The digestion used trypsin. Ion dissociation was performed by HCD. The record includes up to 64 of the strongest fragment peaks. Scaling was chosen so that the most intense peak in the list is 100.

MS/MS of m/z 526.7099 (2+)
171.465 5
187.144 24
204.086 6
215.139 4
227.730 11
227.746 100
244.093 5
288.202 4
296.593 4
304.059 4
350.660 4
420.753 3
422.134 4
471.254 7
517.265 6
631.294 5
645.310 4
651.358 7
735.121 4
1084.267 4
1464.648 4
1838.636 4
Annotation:
187.144: a2
471.254: b4
631.294: b5
244.093: y2-H2O
215.139: b2
422.134: y3
Best hit: TIQQC[+57.0215]C[+57.0215]EN (70%) / another sequence or form (30%)
Neutral mass: 1051.405 Da